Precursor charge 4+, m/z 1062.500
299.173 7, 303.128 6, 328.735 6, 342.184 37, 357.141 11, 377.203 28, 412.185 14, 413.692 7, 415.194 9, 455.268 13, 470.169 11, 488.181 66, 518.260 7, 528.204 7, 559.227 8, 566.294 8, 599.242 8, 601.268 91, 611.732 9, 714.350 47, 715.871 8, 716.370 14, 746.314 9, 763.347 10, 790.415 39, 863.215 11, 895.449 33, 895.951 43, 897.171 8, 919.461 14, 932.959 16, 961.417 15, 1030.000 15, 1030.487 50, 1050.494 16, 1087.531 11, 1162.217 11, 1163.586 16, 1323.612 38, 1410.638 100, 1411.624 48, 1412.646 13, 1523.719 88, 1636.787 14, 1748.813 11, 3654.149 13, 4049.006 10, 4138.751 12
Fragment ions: 377.20: y3 +TEK; 790.42: y6 +HLY; 919.46: y7 +E; 1050.49: y8 +M; 1163.59: y9 +L; 1323.61: y10 +C(+57.02); 1410.64: y11 +S; 1523.72: y12 +L; 1636.79: y13 +I; 932.96: y15 2+ +PM; 1412.65: b13-NH3; 342.18: int. PMI; 357.14: int. SGDP; 455.27: int. PMIL
Candidate peptides: {"(+42.01)-ALNEAC(+57.02)ESVIQTAC(+57.02)KHIRSGDPMILSC(+57.02)LMEHLYTEK": "fairly confident"}
Taxon: Homo sapiens; Neutral mass: 4245.971 Da; Order not shown by the fragments: A1-D21, P22-M23, H31-Y33, T34-K36

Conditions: Sampled organism(s): Homo sapiens. Sample details: material: colon mucosa biopsy (sigmoid); clinical group: ulcerative colitis (non-inflamed tissue); method: nanoLC C18, Q Exactive Plus, positive DDA, label-free. Cleaved with trypsin. The experiment used HCD for fragmentation.